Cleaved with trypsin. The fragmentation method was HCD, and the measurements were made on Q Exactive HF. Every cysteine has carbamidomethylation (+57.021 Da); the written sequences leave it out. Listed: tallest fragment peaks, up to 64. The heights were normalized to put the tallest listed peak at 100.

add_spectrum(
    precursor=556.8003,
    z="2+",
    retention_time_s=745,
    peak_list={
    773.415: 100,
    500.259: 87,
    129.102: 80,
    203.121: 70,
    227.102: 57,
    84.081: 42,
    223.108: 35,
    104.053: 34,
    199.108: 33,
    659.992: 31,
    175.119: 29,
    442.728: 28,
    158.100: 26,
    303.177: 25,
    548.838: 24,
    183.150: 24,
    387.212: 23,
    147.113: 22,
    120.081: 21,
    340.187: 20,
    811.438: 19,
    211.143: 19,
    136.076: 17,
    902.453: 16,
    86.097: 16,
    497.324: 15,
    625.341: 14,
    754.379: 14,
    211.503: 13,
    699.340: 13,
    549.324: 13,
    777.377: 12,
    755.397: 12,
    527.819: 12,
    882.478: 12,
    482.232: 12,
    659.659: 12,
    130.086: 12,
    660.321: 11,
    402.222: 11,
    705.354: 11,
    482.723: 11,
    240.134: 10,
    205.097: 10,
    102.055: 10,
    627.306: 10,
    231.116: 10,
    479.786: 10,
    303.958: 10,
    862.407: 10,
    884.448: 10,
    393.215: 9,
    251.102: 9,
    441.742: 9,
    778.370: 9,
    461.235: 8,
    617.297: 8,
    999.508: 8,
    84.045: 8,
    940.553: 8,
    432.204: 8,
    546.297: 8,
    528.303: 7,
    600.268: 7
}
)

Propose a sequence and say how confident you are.
LPEPSKNAEK (99%)

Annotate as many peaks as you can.
147.113 = y1; 461.235 = y4; 773.415 = y7; 387.212 = y7(2+); 902.453 = y8; 999.508 = y9; 500.259 = y9(2+); 211.143 = b2; 340.187 = b3; 129.102 = y1-H2O; 130.086 = y1-NH3; 755.397 = y7-H2O; 884.448 = y8-H2O; 442.728 = y8-H2O(2+); 183.150 = a2; 627.306 = internal PSKNAE; 84.045 = imm(E-H2O); 84.081 = imm(K-NH3); 86.097 = imm(L/I); 102.055 = imm(E)

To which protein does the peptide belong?
Kelch-like protein 41 (Klhl41, A2AUC9), residues 263 to 272.

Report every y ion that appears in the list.
y1, y4, y7, y8 and y9.